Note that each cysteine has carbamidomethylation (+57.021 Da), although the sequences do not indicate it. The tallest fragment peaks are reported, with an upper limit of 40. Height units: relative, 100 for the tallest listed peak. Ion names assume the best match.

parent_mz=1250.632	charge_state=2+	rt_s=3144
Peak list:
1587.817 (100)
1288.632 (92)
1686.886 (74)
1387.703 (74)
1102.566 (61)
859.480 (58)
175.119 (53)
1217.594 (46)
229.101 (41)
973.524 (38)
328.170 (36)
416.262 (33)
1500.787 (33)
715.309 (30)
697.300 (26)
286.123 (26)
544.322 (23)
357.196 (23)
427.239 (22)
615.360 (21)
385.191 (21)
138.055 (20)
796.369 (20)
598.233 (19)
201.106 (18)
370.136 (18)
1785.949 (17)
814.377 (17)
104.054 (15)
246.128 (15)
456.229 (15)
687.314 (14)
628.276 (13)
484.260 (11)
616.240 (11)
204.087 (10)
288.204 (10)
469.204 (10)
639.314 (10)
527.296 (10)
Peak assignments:
104.054,immonium M
175.119,y1
201.106,PM-CO internal
229.101,PM internal
286.123,GPM internal
288.204,y2
328.170,PMV internal
385.191,GPMV internal
416.262,y4
427.239,PMVV internal
469.204,b6-H2O
527.296,y5-NH3
544.322,y5
615.360,y6
687.314,a8
697.300,b8-H2O
715.309,b8
796.369,b9-H2O
814.377,b9
859.480,y8
973.524,y9
1102.566,y10
1217.594,y11
1288.632,y12
1387.703,y13
1500.787,y14
1587.817,y15
1686.886,y16
1785.949,y17
Best match: VSN[+0.9840]GAGPMVVSLVADENPFAQGALR
Assignment confidence: 0.90
Theoretical neutral mass: 2499.2428 Da
Share of listed intensity explained: 86%
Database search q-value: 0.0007
From protein: Gelsolin (GSN, Q28372)
Position in protein: 252-276
Species: Equus caballus
Order taken from the database: V1-M8, P18-F19, G22-A23

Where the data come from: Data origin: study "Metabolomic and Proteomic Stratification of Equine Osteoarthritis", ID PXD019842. The sample derives from Equus caballus. Synovial fluid from horses with varying osteoarthritis severity was analysed by label-free proteomics, both native and after ProteoMiner depletion. The study aims to find protein markers that stratify osteoarthritis severity. Experimental condition: material: synovial fluid; extract: native (no depletion). Protein digestion was performed with trypsin. Acquisition was done on Q Exactive.